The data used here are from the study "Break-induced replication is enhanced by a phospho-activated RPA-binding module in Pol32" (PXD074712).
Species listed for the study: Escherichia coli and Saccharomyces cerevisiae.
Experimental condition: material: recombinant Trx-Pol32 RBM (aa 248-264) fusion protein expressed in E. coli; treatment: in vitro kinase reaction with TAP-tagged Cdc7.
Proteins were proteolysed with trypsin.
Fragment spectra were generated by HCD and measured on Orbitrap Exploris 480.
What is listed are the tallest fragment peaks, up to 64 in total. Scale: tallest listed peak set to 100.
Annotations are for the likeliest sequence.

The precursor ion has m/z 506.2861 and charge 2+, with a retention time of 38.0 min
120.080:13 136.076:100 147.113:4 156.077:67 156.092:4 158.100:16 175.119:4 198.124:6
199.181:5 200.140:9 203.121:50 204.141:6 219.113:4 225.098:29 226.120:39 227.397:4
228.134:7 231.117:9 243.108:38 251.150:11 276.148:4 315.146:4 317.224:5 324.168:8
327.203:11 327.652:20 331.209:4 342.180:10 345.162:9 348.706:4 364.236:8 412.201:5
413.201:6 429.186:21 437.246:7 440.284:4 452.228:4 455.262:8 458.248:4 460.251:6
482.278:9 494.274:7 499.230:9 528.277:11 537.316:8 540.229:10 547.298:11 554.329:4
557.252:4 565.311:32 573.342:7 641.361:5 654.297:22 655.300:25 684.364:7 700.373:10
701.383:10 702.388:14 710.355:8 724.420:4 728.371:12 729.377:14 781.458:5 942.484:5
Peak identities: 156.077 y1 +H | 243.108 y2 +S | 342.180 y3 +V | 455.262 y4 +I | 228.134 y4^2+ | 554.329 y5 +V | 781.458 y7 +NL | 231.117 b2 +MV | 345.162 b3 +N | 458.248 b4 +L | 225.098 y2-H2O | 324.168 y3-H2O | 437.246 y4-H2O | 203.121 a2 | 327.203 internal-VNL | 440.284 internal-NLVI
Best candidate: MVNLVIVSH
Confidence: 0.99
PTMs: none
Backbone bonds with an ion: 7 of 8
Species: Escherichia coli
Observed mass: 1010.558 Da
Residues the ladder does not order: M1-V2